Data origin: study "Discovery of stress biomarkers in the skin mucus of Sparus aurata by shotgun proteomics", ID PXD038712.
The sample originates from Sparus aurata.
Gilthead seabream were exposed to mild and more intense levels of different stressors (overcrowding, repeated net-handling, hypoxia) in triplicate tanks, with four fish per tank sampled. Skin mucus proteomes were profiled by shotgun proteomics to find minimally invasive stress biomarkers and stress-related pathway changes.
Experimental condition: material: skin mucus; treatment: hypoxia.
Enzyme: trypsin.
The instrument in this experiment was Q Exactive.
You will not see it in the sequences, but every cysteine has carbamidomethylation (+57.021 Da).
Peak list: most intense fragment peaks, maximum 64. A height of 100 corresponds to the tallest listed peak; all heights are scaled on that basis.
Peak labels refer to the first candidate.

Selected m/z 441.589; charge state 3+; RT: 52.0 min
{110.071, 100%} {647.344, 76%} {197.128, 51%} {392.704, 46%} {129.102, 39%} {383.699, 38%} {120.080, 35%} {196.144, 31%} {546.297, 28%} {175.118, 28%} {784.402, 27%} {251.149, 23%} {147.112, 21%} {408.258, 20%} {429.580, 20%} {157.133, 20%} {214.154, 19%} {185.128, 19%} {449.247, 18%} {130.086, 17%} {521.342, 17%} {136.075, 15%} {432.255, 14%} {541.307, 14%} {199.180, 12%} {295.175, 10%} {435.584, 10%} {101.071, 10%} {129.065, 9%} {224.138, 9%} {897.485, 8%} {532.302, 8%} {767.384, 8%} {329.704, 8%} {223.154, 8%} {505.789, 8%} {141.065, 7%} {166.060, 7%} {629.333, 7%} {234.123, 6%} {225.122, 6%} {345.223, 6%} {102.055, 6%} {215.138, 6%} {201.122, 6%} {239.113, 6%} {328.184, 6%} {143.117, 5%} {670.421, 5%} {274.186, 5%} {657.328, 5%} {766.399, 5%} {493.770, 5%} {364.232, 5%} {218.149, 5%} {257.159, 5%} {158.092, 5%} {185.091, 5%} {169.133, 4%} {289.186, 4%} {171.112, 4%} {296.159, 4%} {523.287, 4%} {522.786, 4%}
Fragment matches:
y1	175.118
y2	274.186
y3	345.223
y4	432.255
y5	546.297
y6	647.344
y7	784.402
y7^2	392.704
y8	897.485
y8^2	449.247
y9^2	505.789
y10^2	541.307
y1-NH3	158.092
y2-NH3	257.159
y6-H2O	629.333
y7-H2O	766.399
y7-H2O^2	383.699
y10-H2O^2	532.302
b2-H2O	224.138
b2-NH3	225.122
b3-H2O	295.175
b3-NH3	296.159
b4-H2O	408.258
b5-H2O	521.342
b6-H2O^2	329.704
a1	101.071
a2	214.154
parent-H2O^3	435.584
int. AV-CO	143.117
int. LA-CO	157.133
int. AV	171.112
int. LA	185.128
int. LH-CO	223.154
int. HT	239.113
int. LH	251.149
int. LLH	364.232
imm(H)	110.071
Candidates, best first:
- QLALLHTNSAVR: confident
Modifications: none | Chemical formula: C57H99N19O17 | Share of listed intensity explained: 65% | Backbone bonds with an ion: 10 of 11